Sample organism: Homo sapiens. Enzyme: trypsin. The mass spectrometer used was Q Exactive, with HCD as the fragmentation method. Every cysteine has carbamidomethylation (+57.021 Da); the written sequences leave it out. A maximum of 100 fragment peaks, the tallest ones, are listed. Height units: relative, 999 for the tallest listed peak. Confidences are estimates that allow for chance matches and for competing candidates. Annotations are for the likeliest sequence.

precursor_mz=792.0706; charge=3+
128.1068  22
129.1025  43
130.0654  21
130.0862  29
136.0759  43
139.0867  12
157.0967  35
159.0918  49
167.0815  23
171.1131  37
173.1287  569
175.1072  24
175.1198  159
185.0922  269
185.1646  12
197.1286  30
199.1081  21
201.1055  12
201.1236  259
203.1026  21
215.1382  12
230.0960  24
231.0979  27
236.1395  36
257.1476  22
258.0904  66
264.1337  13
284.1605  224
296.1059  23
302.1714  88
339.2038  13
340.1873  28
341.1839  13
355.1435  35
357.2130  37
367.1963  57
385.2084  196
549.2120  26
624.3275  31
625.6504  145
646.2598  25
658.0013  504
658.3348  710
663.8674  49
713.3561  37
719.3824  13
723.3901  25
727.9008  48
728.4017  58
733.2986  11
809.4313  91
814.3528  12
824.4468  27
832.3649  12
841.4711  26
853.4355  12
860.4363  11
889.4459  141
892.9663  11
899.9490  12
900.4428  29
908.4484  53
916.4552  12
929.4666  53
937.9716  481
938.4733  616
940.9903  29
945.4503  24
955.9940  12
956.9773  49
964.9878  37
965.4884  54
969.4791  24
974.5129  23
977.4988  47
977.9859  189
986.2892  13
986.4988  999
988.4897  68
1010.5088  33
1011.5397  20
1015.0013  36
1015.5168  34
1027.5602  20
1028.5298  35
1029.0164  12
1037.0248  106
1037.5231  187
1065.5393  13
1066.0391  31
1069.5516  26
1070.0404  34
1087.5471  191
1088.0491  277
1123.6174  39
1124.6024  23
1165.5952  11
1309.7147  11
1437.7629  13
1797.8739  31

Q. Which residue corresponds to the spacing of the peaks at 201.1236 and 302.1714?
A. Observed 101.0478, residue mass 101.0477, matched to threonine (T).

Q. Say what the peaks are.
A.
y1 +R: 175.1198
y6: 841.4711
y10++: 663.8674
y11++ +Q: 727.9008
y12++ +Y: 809.4313
y13++ +C: 889.4459
y14++ +P: 937.9716
y15++ +P: 986.4988
y16++ +T: 1037.0248
y17++ +T: 1087.5471
b2 +SL: 201.1236
b3 +T: 302.1714
y4-NH3: 624.3275
y5-NH3: 723.3901
y6-NH3: 824.4468
y10-NH3: 1309.7147
y11-NH3: 1437.7629
y11-NH3++: 719.3824
y14-NH3++: 929.4666
y15-H2O++: 977.4988
y15-NH3++: 977.9859
b3-H2O: 284.1605
b4-H2O: 385.2084
a2: 173.1287
int(TP-CO): 171.1131
int(TT-CO): 175.1072
int(TT-H2O): 185.0922
int(LT-H2O): 197.1286
int(TP): 199.1081
int(TT): 203.1026
int(LT): 215.1382
int(PC-CO): 230.0960
int(PC): 258.0904
int(PPC): 355.1435
int(PCYQ): 549.2120
int(PPCYQS): 733.2986
immonium Y: 136.0759
immonium W: 159.0918
y11++ isotope: 728.4017
y14++ isotope: 938.4733
y16++ isotope: 1037.5231
y17++ isotope: 1088.0491

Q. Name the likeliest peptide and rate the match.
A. {"SLTTPPCYQSVLWTVFYRR": 0.99}

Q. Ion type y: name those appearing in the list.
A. y1, y6, y10, y11, y12, y13, y14, y15, y16 and y17.